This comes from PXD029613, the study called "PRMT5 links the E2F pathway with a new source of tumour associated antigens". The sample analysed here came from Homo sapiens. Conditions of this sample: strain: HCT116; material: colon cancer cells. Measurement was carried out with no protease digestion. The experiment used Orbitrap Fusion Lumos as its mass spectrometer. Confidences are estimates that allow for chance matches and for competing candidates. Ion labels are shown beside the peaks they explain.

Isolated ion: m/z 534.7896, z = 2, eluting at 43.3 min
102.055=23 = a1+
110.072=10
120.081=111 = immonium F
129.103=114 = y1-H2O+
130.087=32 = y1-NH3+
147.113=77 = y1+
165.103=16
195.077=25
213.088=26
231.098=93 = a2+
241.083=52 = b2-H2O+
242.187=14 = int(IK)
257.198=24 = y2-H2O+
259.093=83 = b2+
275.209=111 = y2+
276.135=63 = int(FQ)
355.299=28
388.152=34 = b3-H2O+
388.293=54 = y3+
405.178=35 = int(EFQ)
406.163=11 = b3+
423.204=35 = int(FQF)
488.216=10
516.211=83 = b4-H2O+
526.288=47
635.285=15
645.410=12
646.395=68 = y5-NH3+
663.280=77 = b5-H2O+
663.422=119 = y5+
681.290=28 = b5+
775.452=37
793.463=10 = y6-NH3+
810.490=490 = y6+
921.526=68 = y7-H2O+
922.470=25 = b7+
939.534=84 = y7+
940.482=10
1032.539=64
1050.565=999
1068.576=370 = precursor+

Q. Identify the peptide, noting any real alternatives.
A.
1. EEFQFIKK 99%

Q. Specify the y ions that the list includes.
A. y1, y2, y3, y5, y6 and y7.

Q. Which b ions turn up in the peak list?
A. b2, b3, b5 and b7.

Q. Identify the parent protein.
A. Microfibrillar-associated protein 1 (MFAP1, P55081), residues 58 to 65.

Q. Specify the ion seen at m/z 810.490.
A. That's y6+ at m/z 810.490, in other words the last 6 residues (FQFIKK), charge 1+.